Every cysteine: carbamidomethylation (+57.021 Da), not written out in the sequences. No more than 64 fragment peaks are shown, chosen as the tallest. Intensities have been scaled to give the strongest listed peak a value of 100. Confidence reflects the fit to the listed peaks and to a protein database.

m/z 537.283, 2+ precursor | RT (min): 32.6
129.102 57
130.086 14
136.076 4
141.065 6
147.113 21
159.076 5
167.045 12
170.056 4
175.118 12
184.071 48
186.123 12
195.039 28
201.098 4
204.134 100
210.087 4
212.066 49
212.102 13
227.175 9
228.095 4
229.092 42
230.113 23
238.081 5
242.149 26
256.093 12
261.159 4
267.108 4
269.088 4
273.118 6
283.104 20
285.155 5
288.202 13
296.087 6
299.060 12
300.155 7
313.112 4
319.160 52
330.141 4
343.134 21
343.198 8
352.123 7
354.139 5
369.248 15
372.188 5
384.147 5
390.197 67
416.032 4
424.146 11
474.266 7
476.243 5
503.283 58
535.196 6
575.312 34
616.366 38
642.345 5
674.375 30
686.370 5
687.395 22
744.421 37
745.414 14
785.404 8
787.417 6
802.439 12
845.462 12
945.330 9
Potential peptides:
- NNTGALLADGK (prob. 99%)
PTMs: none; Formula: C44H76N14O17; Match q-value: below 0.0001; Precursor neutral mass: 1072.551 Da; Order not shown by the fragments: none
Explained peaks: 129.10 = y1-H2O; 130.09 = y1-NH3; 141.07 = int(TG-H2O); 147.11 = y1; 159.08 = int(TG); 186.12 = y2-H2O; 201.10 = a2; 204.13 = y2; 212.07 = b2-NH3; 212.10 = int(TGA-H2O); 227.18 = int(LL); 229.09 = b2; 230.11 = int(TGA); 242.15 = int(GAL); 273.12 = int(NTG); 300.16 = int(LAD); 313.11 = b3-NH3; 319.16 = y3; 330.14 = b3; 343.20 = int(TGAL); 369.25 = int(ALLA); 372.19 = y4-H2O; 390.20 = y4; 503.28 = y5; 616.37 = y6; 687.40 = y7; 744.42 = y8; 845.46 = y9

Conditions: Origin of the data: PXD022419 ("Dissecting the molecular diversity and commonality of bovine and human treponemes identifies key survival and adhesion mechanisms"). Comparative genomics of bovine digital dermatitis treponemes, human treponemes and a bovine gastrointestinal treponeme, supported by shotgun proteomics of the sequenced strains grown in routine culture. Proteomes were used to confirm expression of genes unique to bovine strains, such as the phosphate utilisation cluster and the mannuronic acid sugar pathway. The sample: material: cell pellet. Proteolysis was carried out with trypsin. Instrument of acquisition: Q Exactive.